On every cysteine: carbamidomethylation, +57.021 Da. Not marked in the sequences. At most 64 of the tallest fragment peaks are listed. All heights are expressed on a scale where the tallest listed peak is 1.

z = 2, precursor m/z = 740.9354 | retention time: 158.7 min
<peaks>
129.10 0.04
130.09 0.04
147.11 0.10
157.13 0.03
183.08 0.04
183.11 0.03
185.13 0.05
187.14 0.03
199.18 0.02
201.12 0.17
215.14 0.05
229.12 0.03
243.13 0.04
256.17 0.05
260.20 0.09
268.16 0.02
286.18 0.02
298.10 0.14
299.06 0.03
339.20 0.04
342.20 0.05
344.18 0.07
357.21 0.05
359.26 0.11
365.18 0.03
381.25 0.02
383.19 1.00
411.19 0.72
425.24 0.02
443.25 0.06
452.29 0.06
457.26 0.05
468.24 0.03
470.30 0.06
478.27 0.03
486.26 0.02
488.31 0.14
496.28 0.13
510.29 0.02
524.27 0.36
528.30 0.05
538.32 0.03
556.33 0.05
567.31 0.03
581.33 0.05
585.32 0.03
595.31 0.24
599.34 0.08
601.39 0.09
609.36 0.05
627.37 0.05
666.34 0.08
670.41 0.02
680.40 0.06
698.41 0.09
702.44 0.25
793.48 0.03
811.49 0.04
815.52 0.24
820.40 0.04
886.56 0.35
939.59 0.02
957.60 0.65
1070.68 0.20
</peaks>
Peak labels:
* 129.10 = y1-H2O
* 130.09 = y1-NH3
* 147.11 = y1
* 157.13 = internal-IA-CO
* 183.08 = b2
* 185.13 = internal-IA
* 187.14 = internal-LT-CO
* 201.12 = internal-DI-CO
* 215.14 = internal-LT
* 229.12 = internal-DI
* 243.13 = internal-LE
* 256.17 = internal-IAA
* 260.20 = y2
* 268.16 = internal-ALT-H2O
* 286.18 = internal-ALT
* 298.10 = b3
* 342.20 = internal-DII
* 344.18 = internal-TLE
* 357.21 = internal-AALT
* 359.26 = y3
* 383.19 = a4
* 411.19 = b4
* 443.25 = internal-TLEV
* 457.26 = internal-LTLE
* 470.30 = y4-H2O
* 488.31 = y4
* 496.28 = a5
* 524.27 = b5
* 567.31 = a6
* 595.31 = b6
* 601.39 = y5
* 666.34 = b7
* 702.44 = y6
* 815.52 = y7
* 886.56 = y8
* 939.59 = y9-H2O
* 957.60 = y9
* 1070.68 = y10
Proposed sequence: (pyro)-QADIIAALTLEVLK - 99%
Modifications: cyclisation to pyroglutamate on the N-terminus
Elemental formula: C68H117N15O21
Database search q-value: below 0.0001
Protein: Histidine ammonia-lyase (hal, A0A8C4IDN4)
Residues: 321-334
Protein's organism: Dicentrarchus labrax
Measured neutral mass: 1479.856 Da
Order not fixed by the main ion series: Q1-A2

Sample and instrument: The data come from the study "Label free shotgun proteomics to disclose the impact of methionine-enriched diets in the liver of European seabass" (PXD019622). Sampled organism(s): Dicentrarchus labrax. Recorded for this sample: material: liver; time: 85 days of feeding. Digested with trypsin. These spectra were measured on Q Exactive.